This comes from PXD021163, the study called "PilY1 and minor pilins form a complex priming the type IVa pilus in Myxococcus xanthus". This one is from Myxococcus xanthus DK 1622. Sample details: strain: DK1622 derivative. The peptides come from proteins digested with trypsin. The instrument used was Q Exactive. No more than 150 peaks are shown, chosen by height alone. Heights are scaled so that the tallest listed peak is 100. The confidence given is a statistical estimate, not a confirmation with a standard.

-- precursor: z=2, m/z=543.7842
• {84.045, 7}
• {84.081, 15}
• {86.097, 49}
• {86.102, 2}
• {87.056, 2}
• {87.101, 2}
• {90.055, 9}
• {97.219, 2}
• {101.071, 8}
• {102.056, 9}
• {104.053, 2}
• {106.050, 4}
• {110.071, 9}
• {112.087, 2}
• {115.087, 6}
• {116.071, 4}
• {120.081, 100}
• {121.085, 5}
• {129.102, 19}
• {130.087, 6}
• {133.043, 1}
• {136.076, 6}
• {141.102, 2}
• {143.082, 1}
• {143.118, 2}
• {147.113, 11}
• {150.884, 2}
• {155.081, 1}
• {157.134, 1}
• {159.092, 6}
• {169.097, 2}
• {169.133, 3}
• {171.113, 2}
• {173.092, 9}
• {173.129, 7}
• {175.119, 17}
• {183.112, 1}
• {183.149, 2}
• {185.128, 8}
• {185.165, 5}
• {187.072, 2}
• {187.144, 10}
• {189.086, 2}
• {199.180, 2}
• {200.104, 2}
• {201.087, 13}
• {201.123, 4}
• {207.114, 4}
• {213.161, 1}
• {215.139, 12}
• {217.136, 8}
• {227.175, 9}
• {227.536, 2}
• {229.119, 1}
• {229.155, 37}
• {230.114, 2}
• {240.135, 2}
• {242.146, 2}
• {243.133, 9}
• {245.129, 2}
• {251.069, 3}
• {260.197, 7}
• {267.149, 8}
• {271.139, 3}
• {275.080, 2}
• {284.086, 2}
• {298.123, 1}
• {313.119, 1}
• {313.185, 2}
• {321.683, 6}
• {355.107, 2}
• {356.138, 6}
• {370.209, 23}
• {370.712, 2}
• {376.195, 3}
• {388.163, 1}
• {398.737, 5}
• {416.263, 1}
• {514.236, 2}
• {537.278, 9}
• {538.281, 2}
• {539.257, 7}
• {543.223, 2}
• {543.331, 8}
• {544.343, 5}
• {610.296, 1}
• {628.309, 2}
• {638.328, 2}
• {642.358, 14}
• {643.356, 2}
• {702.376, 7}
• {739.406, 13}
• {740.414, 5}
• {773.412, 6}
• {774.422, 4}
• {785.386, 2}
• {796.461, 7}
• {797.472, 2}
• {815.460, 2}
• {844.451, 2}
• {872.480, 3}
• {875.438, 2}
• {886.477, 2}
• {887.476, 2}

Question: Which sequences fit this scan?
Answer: AEFPPEIQR, probability 95%

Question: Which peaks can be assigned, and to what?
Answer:
mz,ion
84.05,imm E-H2O
86.10,imm L/I
87.10,imm L/I isotope
101.07,imm Q
102.06,imm E
112.09,imm R-NH3
120.08,imm F
121.09,imm F isotope
173.09,a2
175.12,y1
201.09,b2
321.68,y5++
370.21,y6++
370.71,y6++ isotope
416.26,y3
642.36,y5
739.41,y6
740.41,y6 isotope
886.48,y7
887.48,y7 isotope